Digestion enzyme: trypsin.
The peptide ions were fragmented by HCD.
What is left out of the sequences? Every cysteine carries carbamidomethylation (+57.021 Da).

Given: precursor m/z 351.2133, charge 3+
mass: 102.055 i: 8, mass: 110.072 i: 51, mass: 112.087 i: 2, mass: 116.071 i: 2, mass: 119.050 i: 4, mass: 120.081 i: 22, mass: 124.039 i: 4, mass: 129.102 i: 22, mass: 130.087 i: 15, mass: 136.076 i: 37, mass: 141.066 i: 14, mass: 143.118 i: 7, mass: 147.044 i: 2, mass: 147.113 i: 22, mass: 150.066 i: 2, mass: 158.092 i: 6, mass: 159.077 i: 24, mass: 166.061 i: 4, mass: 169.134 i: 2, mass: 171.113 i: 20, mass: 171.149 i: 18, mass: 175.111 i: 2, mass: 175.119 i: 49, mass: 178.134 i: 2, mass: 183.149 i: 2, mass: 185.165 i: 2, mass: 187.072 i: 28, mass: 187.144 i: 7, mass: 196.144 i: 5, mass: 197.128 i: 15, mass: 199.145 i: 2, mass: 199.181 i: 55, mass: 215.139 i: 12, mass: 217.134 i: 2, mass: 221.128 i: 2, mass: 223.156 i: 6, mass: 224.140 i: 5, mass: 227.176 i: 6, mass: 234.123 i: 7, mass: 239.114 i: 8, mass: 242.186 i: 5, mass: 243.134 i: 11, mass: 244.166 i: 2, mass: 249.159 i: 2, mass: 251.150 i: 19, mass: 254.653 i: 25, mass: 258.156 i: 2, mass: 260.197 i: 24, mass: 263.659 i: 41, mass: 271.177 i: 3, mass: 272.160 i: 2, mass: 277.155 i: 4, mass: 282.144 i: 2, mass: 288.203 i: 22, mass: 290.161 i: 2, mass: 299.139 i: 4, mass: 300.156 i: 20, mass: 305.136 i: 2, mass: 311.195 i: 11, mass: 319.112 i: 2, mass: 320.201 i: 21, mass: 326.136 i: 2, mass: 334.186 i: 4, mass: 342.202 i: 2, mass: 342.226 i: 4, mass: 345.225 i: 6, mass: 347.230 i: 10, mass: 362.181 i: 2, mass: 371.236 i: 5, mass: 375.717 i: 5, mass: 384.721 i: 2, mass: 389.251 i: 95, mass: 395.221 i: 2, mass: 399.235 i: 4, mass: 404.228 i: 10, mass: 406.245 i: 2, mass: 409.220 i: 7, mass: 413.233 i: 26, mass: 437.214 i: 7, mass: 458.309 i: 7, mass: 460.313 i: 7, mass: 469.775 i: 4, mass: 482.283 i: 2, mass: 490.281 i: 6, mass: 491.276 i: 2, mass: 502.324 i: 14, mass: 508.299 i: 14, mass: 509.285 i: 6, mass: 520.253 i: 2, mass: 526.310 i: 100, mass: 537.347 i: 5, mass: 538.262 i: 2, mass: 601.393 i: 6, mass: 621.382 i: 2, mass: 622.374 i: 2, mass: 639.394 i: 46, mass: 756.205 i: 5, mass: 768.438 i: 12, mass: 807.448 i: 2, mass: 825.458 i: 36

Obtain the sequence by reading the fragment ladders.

For the precursor at m/z 351.2133 in charge state 3+, the neutral mass is 1050.618 Da.

y fragments, read from the C-terminus, starting with one water and one proton (19.018):
y1 175.119: +156.101 = R
y2 288.203: +113.084 = L/I
y3 389.251: +101.048 = T
y4 526.310: +137.059 = H
y5 639.394: +113.084 = L/I
y6 768.438: +129.044 = E
y7 825.458: +57.020 = G
Mass difference, last y ion to MH+: 226.17 = possibly L/I + L/I

Sequence with mass gaps: (226.17 Da)GELHTLR. Each L may be isoleucine.

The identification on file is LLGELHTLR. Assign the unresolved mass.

226.17 Da is LL, whose residues add up to 226.168.
Peptide mass: 1050.619 Da (calculated).

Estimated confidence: 99%
Annotation:
mz,ion
526.310,y4
389.251,y3
199.181,a2
110.072,immonium H
175.119,y1
639.394,y5
263.659,y4++
825.458,y7
187.072,internal GE
254.653,y4-H2O++
159.077,internal GE-CO
288.203,y2
320.201,y5++
171.113,internal LG
300.156,internal LGE
251.150,internal LH
197.128,internal TL-H2O
508.299,y4-H2O
215.139,internal TL
768.438,y6
243.134,internal EL
311.195,y5-H2O++
404.228,y7-H2O++
239.114,internal HT
102.055,immonium E
143.118,internal LG-CO
437.214,internal GELH
187.144,internal TL-CO
227.176,b2
509.285,y4-NH3
158.092,y1-NH3
223.156,internal LH-CO
375.717,y6-H2O++
371.236,y3-H2O
469.775,y8++
271.177,y2-NH3
807.448,y7-H2O
112.087,immonium R-NH3
384.721,y6++
282.144,internal LGE-H2O
621.382,y5-H2O